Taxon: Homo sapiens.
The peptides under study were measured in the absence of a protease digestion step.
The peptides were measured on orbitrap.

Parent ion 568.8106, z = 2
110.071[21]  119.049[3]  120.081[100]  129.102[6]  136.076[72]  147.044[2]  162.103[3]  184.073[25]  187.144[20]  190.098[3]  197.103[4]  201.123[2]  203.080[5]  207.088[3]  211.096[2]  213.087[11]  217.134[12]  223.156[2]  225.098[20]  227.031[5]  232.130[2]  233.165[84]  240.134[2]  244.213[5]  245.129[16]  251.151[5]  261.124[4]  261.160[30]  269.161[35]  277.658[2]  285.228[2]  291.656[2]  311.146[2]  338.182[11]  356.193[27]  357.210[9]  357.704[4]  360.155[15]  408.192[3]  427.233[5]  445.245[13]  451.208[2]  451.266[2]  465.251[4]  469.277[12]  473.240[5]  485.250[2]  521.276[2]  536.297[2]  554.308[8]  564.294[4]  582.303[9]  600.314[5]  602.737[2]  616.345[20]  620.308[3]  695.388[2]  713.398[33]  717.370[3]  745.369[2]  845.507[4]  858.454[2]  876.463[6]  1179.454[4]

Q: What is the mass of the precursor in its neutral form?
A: Using (m/z − 1.00728) × 2, the mass is 1135.607 Da.

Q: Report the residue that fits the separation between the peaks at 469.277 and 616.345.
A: Spacing 147.068 -> phenylalanine (F), residue mass 147.068.

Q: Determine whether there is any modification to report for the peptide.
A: No modifications to list.

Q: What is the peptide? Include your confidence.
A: FLYPFLSHL, 0.90; or FLYPFLHTV, 0.10
Another sequence also explains some of the peaks.

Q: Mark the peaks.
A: Imm-F (120.081) | a2 (233.165) | Imm-Y (136.076) | y2 (269.161) | y6 (713.398) | b2 (261.160) | y3 (356.193) | Imm-H (110.071) | y5 (616.345) | int(SH) (225.098) | int(PF) (245.129) | int(PFLS) (445.245) | int(PF-CO) (217.134) | y4 (469.277) | y3-H2O (338.182) | int(PFLSH) (582.303) | y7 (876.463) | y2-H2O (251.151) | int(SH-CO) (197.103) | int(YP) (261.124) | int(YPF) (408.192) | int(SH-H2O) (207.088) | y6-H2O (695.388) | y4-H2O (451.266) | int(LS) (201.123) | y7-H2O (858.454) | int(FLSH) (485.250) | b4 (521.276)

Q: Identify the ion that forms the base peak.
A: m/z 120.081 is due to Imm-F, that is, the immonium ion of phenylalanine.